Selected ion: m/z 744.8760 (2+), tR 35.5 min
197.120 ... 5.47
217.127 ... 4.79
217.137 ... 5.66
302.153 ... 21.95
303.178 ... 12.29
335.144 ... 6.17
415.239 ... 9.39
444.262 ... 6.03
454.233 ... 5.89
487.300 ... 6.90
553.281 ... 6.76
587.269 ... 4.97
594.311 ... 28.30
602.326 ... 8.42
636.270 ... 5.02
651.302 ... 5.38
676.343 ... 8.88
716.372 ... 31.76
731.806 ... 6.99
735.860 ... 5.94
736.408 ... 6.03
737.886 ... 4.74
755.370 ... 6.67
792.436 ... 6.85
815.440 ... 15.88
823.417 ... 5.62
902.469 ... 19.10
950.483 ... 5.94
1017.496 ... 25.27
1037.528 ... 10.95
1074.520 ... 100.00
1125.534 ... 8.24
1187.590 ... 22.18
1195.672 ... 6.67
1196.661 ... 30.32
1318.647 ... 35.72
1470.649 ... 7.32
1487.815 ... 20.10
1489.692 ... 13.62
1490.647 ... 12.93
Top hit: AVMIGDSVNDALGAR
Confidence: almost certain, 99%
Mods: none
Formula: C61H105N19O22S
Calculated mass: 1487.7402 Da
Share of listed intensity explained: 61%
From protein: Phosphoglycolate phosphatase (gph, Q9A5Z2)
Position in protein: 172-186
Neutral mass: 1487.737 Da
Fragment matches:
197.120 ... 5.47 = ?
217.127 ... 4.79 = ?
217.137 ... 5.66 = ?
302.153 ... 21.95 = b3
303.178 ... 12.29 = y3
335.144 ... 6.17 = ?
415.239 ... 9.39 = b4
444.262 ... 6.03 = ?
454.233 ... 5.89 = ?
487.300 ... 6.90 = y5
553.281 ... 6.76 = ?
587.269 ... 4.97 = ?
594.311 ... 28.30 = y12^2
602.326 ... 8.42 = y6
636.270 ... 5.02 = ?
651.302 ... 5.38 = ?
676.343 ... 8.88 = ?
716.372 ... 31.76 = y7
731.806 ... 6.99 = ?
735.860 ... 5.94 = ?
736.408 ... 6.03 = ?
737.886 ... 4.74 = ?
755.370 ... 6.67 = b8-H2O
792.436 ... 6.85 = ?
815.440 ... 15.88 = y8
823.417 ... 5.62 = ?
902.469 ... 19.10 = y9
950.483 ... 5.94 = ?
1017.496 ... 25.27 = y10
1037.528 ... 10.95 = ?
1074.520 ... 100.00 = y11
1125.534 ... 8.24 = ?
1187.590 ... 22.18 = y12
1195.672 ... 6.67 = ?
1196.661 ... 30.32 = ?
1318.647 ... 35.72 = y13
1470.649 ... 7.32 = ?
1487.815 ... 20.10 = ?
1489.692 ... 13.62 = ?
1490.647 ... 12.93 = ?

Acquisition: Material from Caulobacter vibrioides NA1000 was analysed. Experimental condition: strain: NA1000; medium: PYE. The enzyme used for digestion was trypsin. Instrument | timsTOF Pro.